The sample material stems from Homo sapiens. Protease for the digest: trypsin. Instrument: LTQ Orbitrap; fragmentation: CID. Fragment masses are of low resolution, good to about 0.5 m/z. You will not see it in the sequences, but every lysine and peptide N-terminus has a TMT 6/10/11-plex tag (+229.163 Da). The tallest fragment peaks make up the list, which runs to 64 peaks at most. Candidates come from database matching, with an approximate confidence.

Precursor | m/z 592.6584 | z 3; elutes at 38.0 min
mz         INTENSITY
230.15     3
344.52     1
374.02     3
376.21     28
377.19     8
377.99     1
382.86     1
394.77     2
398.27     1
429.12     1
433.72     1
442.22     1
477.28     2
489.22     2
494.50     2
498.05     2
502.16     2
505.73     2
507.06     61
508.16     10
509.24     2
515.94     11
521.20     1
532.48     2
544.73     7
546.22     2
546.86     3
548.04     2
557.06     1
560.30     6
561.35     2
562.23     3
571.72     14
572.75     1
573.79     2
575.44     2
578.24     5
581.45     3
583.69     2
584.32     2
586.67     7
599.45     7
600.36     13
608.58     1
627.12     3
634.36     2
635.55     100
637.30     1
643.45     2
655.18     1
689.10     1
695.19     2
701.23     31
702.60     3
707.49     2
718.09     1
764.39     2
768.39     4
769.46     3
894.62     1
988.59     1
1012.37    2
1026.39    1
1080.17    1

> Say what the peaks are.
y1 376.21
y3 578.24
b5 768.39
b8^2 571.72
b10^2 635.55
b11^2 701.23
y3-H2O 560.30
b8-H2O^2 562.23
b7^2 or y2 507.06
prec-H2O^3 586.67
y1 13C 377.19

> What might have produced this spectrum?
- ITPNIDEEGAMK (confidence 99%)

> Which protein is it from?
Dedicator of cytokinesis protein 11 (DOCK11, Q5JSL3), residues 1669 to 1680.